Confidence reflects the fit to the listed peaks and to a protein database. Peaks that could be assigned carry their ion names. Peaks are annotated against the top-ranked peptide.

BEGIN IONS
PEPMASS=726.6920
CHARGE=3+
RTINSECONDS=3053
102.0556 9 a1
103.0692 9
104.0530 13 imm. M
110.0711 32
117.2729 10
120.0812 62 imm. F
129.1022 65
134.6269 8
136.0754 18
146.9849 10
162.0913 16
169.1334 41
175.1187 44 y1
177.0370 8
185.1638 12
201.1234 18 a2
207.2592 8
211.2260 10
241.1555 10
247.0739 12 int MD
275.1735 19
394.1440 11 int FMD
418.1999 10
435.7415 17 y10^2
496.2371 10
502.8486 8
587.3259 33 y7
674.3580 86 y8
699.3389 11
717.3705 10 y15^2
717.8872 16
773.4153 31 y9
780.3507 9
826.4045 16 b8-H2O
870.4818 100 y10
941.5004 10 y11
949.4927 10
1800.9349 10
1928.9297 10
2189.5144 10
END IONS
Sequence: EVEKMGAVFMDAPVSGGVGAAR (probable)
PTMs: none
Chemical formula: C93H152N26O30S2
Monoisotopic mass: 2177.0609 Da
Precursor error: -3.1 ppm
Protein's organism: Homo sapiens
Precursor neutral mass: 2177.054 Da
Order not fixed by the main ion series: E1-A7, V8-D11, G16-A21

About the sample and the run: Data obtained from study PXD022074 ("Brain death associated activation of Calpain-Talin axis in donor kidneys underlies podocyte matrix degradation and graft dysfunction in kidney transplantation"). Organism: Homo sapiens. The enzyme used for digestion was trypsin. Which instrument? Q Exactive HF.